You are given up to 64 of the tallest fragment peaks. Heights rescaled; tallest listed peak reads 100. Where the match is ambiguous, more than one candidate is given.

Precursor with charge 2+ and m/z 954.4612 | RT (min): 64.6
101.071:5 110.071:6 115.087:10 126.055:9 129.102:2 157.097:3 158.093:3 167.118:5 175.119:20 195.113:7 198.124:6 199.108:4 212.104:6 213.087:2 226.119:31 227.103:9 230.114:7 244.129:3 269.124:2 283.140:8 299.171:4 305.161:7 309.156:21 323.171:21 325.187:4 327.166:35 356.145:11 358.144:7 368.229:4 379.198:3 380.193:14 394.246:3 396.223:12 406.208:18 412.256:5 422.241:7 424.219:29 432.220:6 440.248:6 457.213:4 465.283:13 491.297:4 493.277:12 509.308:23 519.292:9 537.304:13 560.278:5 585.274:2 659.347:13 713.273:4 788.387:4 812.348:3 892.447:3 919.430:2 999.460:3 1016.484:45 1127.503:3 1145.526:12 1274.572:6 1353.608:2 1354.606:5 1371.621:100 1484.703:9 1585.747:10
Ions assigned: 101.071 immonium Q | 158.093 y1-NH3 | 167.118 a2 | 175.119 y1 | 195.113 b2 | 198.124 internal PQ-CO | 199.108 internal PE-CO | 212.104 internal QT-H2O | 226.119 internal PQ | 227.103 internal PE | 230.114 internal QT | 305.161 b3-H2O | 309.156 internal PQT-H2O | 323.171 b3 | 327.166 internal PQT | 356.145 internal PEE | 358.144 internal EPM | 396.223 a4 | 406.208 b4-H2O | 424.219 b4 | 432.220 y4 | 440.248 internal PQTL | 457.213 internal PMEV | 509.308 a5 | 519.292 b5-H2O | 537.304 b5 | 560.278 y5 | 585.274 internal PMEVQ | 659.347 y6 | 788.387 y7 | 892.447 b8 | 919.430 y8 | 999.460 y9-NH3 | 1016.484 y9 | 1145.526 y10 | 1274.572 y11 | 1353.608 y12-H2O | 1354.606 y12-NH3 | 1371.621 y12 | 1484.703 y13 | 1585.747 y14
Candidate peptides:
- PPQTLPEEPMEVQGAER	99%
Mods: none
Formula: C81H130N22O29S
Theoretical neutral mass: 1906.9095 Da
Explained intensity: 81%
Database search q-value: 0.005
Protein's organism: Mus musculus
Measured neutral mass: 1906.908 Da

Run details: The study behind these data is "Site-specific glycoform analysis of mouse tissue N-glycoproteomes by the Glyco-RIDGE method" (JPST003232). Sample species: Mus musculus. Recorded for this sample: material: stomach. The proteins had been digested by trypsin. Instrument: LTQ Orbitrap Velos.